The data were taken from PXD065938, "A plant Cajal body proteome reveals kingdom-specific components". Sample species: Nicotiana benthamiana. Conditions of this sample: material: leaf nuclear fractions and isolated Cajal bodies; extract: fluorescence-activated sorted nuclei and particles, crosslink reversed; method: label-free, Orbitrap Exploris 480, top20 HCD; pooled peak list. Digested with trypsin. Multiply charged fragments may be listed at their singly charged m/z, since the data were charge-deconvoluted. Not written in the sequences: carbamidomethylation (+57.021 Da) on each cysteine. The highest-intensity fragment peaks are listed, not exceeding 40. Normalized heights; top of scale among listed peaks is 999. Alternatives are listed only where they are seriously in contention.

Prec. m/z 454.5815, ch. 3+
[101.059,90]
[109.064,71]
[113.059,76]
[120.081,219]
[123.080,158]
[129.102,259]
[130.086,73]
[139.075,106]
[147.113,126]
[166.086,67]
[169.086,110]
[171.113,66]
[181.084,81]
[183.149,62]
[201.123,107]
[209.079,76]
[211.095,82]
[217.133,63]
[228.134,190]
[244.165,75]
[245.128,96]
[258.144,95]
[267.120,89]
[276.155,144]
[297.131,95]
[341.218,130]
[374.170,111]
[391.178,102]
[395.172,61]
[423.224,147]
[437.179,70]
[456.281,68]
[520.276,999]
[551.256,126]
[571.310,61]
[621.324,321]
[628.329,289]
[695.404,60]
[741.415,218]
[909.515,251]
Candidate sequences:
1) KVDLDGLTPFEK	confident
Precursor mass error: -0.9 ppm
Matched intensity: 59%
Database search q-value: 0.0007
Order not shown by the fragments: K1-L4
Fragment matches: Imm-F = 120.081, y1-H2O = 129.102, y1-NH3 = 130.086, y1 = 147.113, int(GL) = 171.113, int(PF-CO) = 217.133, int(PF) = 245.128, y2-H2O = 258.144, y2 = 276.155, int(PFE) = 374.170, y3 = 423.224, b4 = 456.281, y4 = 520.276, b5 = 571.310, y5 = 621.324, b6 = 628.329, b7 = 741.415